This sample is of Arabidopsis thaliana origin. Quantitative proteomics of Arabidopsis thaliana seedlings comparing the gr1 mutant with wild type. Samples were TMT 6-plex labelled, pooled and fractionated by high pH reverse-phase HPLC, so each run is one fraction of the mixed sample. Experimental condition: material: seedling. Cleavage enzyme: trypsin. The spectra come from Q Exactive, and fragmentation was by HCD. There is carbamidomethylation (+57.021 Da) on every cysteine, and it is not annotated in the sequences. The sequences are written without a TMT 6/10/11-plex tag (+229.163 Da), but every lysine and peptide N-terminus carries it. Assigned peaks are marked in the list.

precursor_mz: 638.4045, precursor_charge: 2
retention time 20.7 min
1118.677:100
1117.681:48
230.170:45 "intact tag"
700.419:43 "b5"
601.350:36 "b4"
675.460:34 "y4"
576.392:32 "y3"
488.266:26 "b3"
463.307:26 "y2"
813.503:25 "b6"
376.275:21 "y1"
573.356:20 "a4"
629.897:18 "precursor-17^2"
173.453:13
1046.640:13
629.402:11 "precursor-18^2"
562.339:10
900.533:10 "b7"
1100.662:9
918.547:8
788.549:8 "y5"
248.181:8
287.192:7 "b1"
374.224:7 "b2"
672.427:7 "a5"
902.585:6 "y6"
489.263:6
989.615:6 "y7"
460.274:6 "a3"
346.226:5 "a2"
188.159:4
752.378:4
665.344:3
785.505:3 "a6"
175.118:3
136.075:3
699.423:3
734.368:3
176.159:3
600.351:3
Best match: GSNIVLSK
Probability: 99%
Modified residues: only the fixed ones; Error: -1.5 ppm; Intensity explained: 62%; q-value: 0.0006; Precursor neutral mass: 1274.794 Da; Order not fixed by the main ion series: none